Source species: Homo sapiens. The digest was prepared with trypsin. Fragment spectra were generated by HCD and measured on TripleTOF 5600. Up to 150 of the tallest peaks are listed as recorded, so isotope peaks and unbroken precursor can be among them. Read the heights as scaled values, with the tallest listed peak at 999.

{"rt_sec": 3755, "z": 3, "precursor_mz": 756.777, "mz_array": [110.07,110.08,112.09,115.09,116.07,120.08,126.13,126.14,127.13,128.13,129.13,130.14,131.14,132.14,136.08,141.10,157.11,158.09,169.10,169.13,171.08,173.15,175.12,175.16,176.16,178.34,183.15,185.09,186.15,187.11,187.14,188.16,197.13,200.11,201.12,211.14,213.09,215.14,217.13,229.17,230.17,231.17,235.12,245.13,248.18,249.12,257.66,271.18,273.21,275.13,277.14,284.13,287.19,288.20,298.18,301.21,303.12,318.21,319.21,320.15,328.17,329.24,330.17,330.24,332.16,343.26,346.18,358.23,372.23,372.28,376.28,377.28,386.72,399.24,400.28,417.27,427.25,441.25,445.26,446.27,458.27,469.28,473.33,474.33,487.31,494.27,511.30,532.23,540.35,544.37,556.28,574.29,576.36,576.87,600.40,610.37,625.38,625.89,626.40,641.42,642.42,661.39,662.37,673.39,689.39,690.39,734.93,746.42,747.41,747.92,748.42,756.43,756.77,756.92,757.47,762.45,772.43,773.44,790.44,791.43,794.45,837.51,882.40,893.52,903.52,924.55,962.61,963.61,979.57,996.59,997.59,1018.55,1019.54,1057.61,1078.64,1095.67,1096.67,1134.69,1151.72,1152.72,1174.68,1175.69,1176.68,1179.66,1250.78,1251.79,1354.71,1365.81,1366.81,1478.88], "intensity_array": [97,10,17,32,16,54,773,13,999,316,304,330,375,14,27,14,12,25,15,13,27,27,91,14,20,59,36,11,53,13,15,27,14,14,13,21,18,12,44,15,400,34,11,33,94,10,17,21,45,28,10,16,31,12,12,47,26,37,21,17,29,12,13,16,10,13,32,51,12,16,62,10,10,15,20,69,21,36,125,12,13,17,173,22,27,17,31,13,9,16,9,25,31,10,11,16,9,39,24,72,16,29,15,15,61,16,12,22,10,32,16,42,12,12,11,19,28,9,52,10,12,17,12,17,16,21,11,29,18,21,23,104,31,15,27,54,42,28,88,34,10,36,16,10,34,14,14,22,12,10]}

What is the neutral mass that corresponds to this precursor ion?
2267.309 Da, the result of (m/z minus 1.00728) times 3.

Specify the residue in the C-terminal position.
That is lysine (K).

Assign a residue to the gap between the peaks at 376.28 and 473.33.
The step is 97.05; proline (P) has residue mass 97.05 and matches it.

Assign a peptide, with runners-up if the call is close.
(+229.16)-AGSPFTIDVPISGRPAPK(+229.16)
Chance of being right: 99%
Other possibilities: none close

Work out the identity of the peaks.
  112.09 imm(R-NH3)
  120.08 imm(F)
  126.13 tag reporter
  127.13 tag reporter
  128.13 tag reporter
  129.13 tag reporter
  130.14 tag reporter
  131.14 tag reporter
  132.14 tag reporter iso1
  230.17 tag ion
  231.17 tag ion iso1
  273.21 a1
  298.18 PIS internal
  301.21 b1
  328.17 PFT-H2O internal
  330.17 TID internal
  330.24 a2
  332.16 SPF internal
  346.18 PFT internal
  358.23 b2
  376.28 y1
  377.28 y1 iso1
  417.27 a3
  427.25 b3-H2O
  445.26 b3
  446.27 b3 iso1
  473.33 y2
  474.33 y2 iso1
  511.30 PISGR internal
  544.37 y3
  574.29 PFTID internal
  576.36 y9++
  576.87 y9++ iso1
  625.89 y10++
  626.40 y10++ iso1
  641.42 y4
  642.42 y4 iso1
  661.39 a5
  689.39 b5
  690.39 b5 iso1
  772.43 b6-H2O
  790.44 b6
  791.43 b6 iso1
  837.51 y6-NH3
  903.52 b7
  924.55 y7-NH3
  1018.55 b8
  1019.54 b8 iso1
  1134.69 y9-NH3
  1151.72 y9
  1152.72 y9 iso1
  1250.78 y10
  1251.79 y10 iso1
  1365.81 y11
  1366.81 y11 iso1

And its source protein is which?
Titin (TTN, Q8WZ42), residues 29588 to 29605.

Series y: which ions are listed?
y1, y2, y3, y4, y9, y10 and y11.

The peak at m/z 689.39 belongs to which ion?
At m/z 689.39: b5, corresponding to the first 5 residues (AGSPF), charge 1+.